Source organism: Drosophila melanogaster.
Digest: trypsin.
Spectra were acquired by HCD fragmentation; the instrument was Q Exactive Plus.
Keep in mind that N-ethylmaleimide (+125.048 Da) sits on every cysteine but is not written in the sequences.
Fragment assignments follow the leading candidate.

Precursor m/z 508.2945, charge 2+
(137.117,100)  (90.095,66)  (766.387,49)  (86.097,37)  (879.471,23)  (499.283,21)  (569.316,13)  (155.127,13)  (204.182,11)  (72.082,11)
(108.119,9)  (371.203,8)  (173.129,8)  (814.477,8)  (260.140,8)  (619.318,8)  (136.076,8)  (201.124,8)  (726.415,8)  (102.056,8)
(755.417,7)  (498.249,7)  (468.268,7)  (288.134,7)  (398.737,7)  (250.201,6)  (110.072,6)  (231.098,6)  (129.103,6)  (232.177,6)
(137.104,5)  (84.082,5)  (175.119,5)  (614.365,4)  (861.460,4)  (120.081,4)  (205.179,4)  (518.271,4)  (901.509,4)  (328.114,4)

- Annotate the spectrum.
    155.127 y1
  371.203 y3
  518.271 y4
  619.318 y5
  766.387 y6
  879.471 y7
  250.201 b2
  861.460 b7
  137.117 y1-H2O
  499.283 parent-H2O++
  86.097 immonium L/I
  102.056 immonium E
  120.081 immonium F

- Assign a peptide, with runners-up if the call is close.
  K(+8.01)IFTFSEK(+8.01)
Confidence: high, 99%

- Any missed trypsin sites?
  None were missed.

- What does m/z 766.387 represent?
  That peak, m/z 766.387, is y6: the last 6 residues (FTFSEK), charge 1+.

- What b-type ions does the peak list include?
  b2 and b7.